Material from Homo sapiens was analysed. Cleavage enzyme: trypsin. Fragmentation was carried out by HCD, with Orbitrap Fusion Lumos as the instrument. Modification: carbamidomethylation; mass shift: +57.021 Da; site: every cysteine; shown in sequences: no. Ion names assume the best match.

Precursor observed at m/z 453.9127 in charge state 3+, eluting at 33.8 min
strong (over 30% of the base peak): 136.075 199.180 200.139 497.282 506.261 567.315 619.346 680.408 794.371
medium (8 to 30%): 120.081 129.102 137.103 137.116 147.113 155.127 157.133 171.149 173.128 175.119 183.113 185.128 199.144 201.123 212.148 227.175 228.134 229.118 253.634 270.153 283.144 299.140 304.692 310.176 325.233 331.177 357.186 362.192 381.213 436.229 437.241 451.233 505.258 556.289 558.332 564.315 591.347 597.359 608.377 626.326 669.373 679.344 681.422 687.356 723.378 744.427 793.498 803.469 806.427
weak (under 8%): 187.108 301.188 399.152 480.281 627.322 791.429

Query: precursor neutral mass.
M = (m/z − 1.00728) × 3 = 1358.716 Da.

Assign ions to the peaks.
- 155.127: y1
- 212.148: y2
- 325.233: y3
- 497.282: y5
- 626.326: y6
- 723.378: y7
- 362.192: y7^2
- 558.332: y10^2
- 137.116: y1-18
- 506.261: b4-18
- 253.634: b4-18^2
- 619.346: b5-18
- 310.176: b5-18^2
- 399.152: int(PEGD)

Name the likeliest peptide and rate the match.
EDLR(+10)LPEGDLGK(+8), 0.99

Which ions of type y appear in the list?
y1, y2, y3, y5, y6, y7 and y10.

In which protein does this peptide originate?
Eukaryotic translation initiation factor 5A-1 (EIF5A, P63241), residues 110 to 121; number of other genes with the same peptide: 1.